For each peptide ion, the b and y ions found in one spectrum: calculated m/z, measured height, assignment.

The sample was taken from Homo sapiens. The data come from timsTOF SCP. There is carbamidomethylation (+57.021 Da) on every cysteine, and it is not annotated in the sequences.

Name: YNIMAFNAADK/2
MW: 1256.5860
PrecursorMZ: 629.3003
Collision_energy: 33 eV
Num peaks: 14
262.140 55 y(2)
278.114 84 b(2)
333.177 33 y(3)
391.198 43 b(3)
404.214 46 y(4)
518.257 5 y(5)
522.238 32 b(4)
593.275 30 b(5)
665.325 44 y(6)
736.362 100 y(7)
867.403 40 y(8)
925.424 29 b(8)
980.487 50 y(9)
1094.530 20 y(10)

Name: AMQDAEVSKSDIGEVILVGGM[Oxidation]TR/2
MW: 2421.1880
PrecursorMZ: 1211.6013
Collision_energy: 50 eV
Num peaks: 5
537.245 63 y(5)
646.250 73 b(6)
745.319 30 b(7)
749.397 46 y(7)
1275.589 100 b(12)

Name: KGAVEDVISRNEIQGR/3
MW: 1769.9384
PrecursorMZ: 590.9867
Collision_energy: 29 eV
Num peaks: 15
356.229 48 b(4)
436.738 75 y(7)²⁺
485.272 29 b(5)
528.296 49 b(10)²⁺
536.797 100 y(9)²⁺
585.317 94 b(11)²⁺
586.331 51 y(10)²⁺
643.844 53 y(11)²⁺
649.839 60 b(12)²⁺
708.365 80 y(12)²⁺
716.369 14 y(6)
757.900 61 y(13)²⁺
770.410 21 b(14)²⁺
793.418 56 y(14)²⁺
821.929 75 y(15)²⁺

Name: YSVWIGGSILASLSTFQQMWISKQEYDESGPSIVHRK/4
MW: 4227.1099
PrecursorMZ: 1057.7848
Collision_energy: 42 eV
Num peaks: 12
251.103 33 b(2)
350.171 42 b(3)
418.759 66 y(7)²⁺
536.250 43 b(4)
555.307 49 y(10)²⁺
649.334 56 b(5)
706.356 19 b(6)
739.457 65 y(6)
850.409 40 b(8)
886.950 100 y(15)²⁺
980.564 25 y(9)
1147.615 17 b(11)

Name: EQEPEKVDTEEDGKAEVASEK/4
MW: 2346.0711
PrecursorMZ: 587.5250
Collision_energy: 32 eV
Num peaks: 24
258.108 50 b(2)
276.155 46 y(2)
363.187 53 y(3)
387.151 62 b(3)
431.237 50 y(8)²⁺
434.225 46 y(4)
459.748 67 y(9)²⁺
484.204 45 b(4)
517.262 61 y(10)²⁺
533.293 34 y(5)
581.783 31 y(11)²⁺
613.246 12 b(5)
646.304 69 y(12)²⁺
662.336 43 y(6)
696.828 54 y(13)²⁺
733.373 100 y(7)
741.341 55 b(6)
754.342 46 y(14)²⁺
803.876 36 y(15)²⁺
867.923 52 y(16)²⁺
918.489 74 y(9)
932.445 53 y(17)²⁺
1033.516 75 y(10)
1045.492 23 y(19)²⁺

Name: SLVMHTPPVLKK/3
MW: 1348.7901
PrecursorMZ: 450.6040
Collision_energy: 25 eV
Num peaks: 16
275.208 32 y(2)
292.710 68 y(5)²⁺
300.192 45 b(3)
341.237 45 y(6)²⁺
388.292 39 y(3)
460.290 59 y(8)²⁺
487.360 10 y(4)
525.810 45 y(9)²⁺
568.291 36 b(5)
575.344 100 y(10)²⁺
584.413 28 y(5)
631.886 41 y(11)²⁺
669.339 23 b(6)
681.466 63 y(6)
782.513 55 y(7)
919.572 35 y(8)

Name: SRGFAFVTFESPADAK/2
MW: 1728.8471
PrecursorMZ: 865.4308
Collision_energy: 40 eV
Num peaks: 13
333.177 66 y(3)
501.267 58 y(5)
519.267 78 b(5)
588.299 46 y(6)
666.336 73 b(6)
765.404 48 b(7)
864.410 61 y(8)
866.452 27 b(8)
965.457 58 y(9)
1064.526 100 y(10)
1142.563 43 b(10)
1211.594 46 y(11)
1229.595 33 b(11)

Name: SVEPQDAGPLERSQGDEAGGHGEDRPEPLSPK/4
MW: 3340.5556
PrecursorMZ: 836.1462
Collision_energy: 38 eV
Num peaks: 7
316.150 45 b(3)
462.269 86 y(8)²⁺
541.262 50 b(5)
541.334 35 y(5)
584.304 100 y(10)²⁺
656.289 50 b(6)
1578.235 9 y(30)²⁺

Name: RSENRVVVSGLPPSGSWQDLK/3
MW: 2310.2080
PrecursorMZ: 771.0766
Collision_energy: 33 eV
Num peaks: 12
345.184 77 y(5)²⁺
375.224 73 y(3)
470.770 61 b(8)²⁺
503.282 44 y(4)
557.780 100 y(10)²⁺
599.339 73 b(11)²⁺
841.464 38 b(7)
904.974 8 b(17)²⁺
970.023 66 y(18)²⁺
1017.500 58 y(9)
1026.516 39 b(19)²⁺
1114.553 68 y(10)

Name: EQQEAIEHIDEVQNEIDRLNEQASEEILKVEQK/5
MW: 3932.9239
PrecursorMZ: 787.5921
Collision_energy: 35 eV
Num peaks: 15
275.171 39 y(2)
372.734 100 y(6)²⁺
493.798 51 y(8)²⁺
503.282 36 y(4)
586.247 26 b(5)
601.835 48 y(10)²⁺
631.377 38 y(5)
637.354 54 y(11)²⁺
661.797 39 b(11)²⁺
744.461 35 y(6)
953.445 29 b(16)²⁺
986.588 21 y(8)
1115.631 49 y(9)
1193.116 62 y(20)²⁺
1202.663 20 y(10)

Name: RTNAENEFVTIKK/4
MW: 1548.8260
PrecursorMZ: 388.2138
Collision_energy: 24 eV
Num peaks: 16
258.156 33 b(2)
275.208 66 y(2)
294.708 100 y(5)²⁺
372.199 74 b(3)
388.292 81 y(3)
408.186 84 b(7)²⁺
443.236 88 b(4)
489.340 42 y(4)
489.785 53 y(8)²⁺
572.279 44 b(5)
588.408 30 y(5)
646.846 88 y(11)²⁺
686.322 31 b(6)
735.476 41 y(6)
864.519 53 y(7)
978.562 48 y(8)

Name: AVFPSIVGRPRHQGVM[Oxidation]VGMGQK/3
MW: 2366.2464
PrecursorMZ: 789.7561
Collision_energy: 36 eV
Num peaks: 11
318.181 48 b(3)
463.233 100 y(4)
502.266 60 b(5)
520.255 47 y(5)
619.323 61 y(6)
766.359 46 y(7)
933.501 44 y(17)²⁺
953.017 42 b(18)²⁺
1025.543 42 y(19)²⁺
1047.048 76 b(20)²⁺
1099.078 75 y(20)²⁺

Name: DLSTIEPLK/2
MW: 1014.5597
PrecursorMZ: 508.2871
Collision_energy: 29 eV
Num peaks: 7
260.197 20 y(2)
357.250 100 y(3)
417.198 54 b(4)
486.292 40 y(4)
599.376 18 y(5)
700.424 38 y(6)
787.456 61 y(7)